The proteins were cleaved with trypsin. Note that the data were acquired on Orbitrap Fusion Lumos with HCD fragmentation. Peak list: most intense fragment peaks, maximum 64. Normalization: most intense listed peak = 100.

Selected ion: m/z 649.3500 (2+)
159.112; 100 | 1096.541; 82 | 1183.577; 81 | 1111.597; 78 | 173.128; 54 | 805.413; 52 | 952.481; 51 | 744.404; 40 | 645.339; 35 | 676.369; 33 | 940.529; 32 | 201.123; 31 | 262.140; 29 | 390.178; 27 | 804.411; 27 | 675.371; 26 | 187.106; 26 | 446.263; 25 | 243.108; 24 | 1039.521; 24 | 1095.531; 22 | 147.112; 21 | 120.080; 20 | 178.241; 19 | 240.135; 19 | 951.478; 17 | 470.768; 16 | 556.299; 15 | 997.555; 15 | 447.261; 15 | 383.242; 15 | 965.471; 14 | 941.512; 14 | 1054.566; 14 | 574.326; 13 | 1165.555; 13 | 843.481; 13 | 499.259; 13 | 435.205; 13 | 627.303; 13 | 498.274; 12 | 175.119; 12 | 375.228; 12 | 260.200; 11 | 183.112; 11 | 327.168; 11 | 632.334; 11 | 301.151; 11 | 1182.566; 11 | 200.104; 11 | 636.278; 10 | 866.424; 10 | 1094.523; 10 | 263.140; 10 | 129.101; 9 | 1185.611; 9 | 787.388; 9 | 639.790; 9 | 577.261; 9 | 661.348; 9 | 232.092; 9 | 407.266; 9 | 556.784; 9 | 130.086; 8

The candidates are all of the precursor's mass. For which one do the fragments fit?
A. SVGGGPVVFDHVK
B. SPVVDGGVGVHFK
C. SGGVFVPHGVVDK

Choice A (SVGGGPVVFDHVK).

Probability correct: 99%
Labelled peaks: 147.112 -> y_1, 383.242 -> y_3, 498.274 -> y_4, 645.339 -> y_5, 744.404 -> y_6, 843.481 -> y_7, 940.529 -> y_8, 470.768 -> y_8(2+), 997.555 -> y_9, 1054.566 -> y_10, 1111.597 -> y_11, 556.299 -> y_11(2+), 187.106 -> b_2, 301.151 -> b_4, 130.086 -> y_1-NH3, 159.112 -> a_2, 120.080 -> F immonium